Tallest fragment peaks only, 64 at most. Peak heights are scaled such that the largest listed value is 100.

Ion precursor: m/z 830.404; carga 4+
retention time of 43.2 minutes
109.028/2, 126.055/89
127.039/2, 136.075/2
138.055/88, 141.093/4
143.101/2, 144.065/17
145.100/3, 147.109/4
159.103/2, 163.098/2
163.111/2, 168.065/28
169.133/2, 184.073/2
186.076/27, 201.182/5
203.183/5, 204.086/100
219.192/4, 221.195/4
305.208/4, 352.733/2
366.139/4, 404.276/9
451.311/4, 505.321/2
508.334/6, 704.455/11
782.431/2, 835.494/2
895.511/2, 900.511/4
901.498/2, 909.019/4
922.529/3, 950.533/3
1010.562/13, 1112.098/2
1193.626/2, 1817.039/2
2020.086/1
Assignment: [iTRAQ8plex]-VTYN[Glycan:HexNAc5Hex3]LSMPVGK[iTRAQ8plex] [0.90]
Modified residues: an iTRAQ 8-plex tag on the N-terminus, an N-glycan of composition HexNAc5Hex3 on N4 and an iTRAQ 8-plex tag on K11; Elemental formula: C126[13C]14H232N24[15N]2O62S; Monoisotopic mass: 3317.5932 Da; Intensity explained: 70%; Bond coverage: 8 of 10; Order not shown by the fragments: Y3-N4, P8-V9
Explained peaks:
451.311	y1
508.334	y2
704.455	y4
352.733	y4^2
835.494	y5
922.529	y6
404.276	b1
505.321	b2
782.431	b4
895.511	b5
1193.626	b8-NH3
138.055	ox HexNAc fragment
144.065	ox HexNAc fragment
168.065	ox HexNAc-2H2O
186.076	ox HexNAc-H2O
204.086	ox HexNAc
366.139	ox HexHexNAc
909.019	Y0^2
1010.562	Y1^2
1112.098	Y2^2
1817.039	Y0
2020.086	Y1
136.075	immonium Y
305.208	intact tag

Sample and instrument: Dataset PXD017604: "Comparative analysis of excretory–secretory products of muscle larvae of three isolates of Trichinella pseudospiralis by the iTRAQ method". Sample source (organism): Trichinella pseudospiralis. Proteolysis: trypsin. Instrument of acquisition: Q Exactive.